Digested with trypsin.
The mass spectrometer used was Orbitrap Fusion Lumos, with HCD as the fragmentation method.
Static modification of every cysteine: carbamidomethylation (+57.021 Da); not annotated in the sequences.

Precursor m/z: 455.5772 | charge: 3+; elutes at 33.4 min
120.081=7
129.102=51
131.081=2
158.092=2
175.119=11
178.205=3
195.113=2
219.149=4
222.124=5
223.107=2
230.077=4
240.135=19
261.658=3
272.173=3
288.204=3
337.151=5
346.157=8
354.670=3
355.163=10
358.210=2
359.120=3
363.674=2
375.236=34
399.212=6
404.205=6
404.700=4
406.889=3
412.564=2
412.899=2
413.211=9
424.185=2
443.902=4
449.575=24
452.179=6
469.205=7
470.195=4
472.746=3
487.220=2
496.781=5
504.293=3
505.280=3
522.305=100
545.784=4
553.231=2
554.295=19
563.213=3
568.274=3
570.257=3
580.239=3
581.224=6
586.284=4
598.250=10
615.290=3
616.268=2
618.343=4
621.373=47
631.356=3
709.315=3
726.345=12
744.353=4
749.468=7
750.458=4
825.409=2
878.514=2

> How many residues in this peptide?
11 residues in total.

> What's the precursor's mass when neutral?
1363.710 Da. Working: subtract the proton mass 1.00728 from the m/z, then multiply by 3.

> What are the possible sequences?
EKDNEKVFSLR
Confidence in the match: 99%

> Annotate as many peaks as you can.
y1 175.119 | y2 288.204 | y3 375.236 | y4 522.305 | y4++ 261.658 | y5 621.373 | y6 749.468 | y7 878.514 | y8++ 496.781 | y9++ 554.295 | y10++ 618.343 | y10+++ 412.564 | b4 487.220 | b6 744.353 | y1-NH3 158.092 | y3-NH3 358.210 | y4-H2O 504.293 | y4-NH3 505.280 | y9-NH3++ 545.784 | b2-H2O 240.135 | b3-H2O 355.163 | b4-H2O 469.205 | b4-NH3 470.195 | b5-H2O 598.250 | b6-H2O 726.345 | b6-H2O++ 363.674 | b7-H2O 825.409 | b7-H2O++ 413.211 | precursor-H2O+++ 449.575 | int DN 230.077 | int DNE 359.120 | immonium F 120.081 | y10+++ M+1 412.899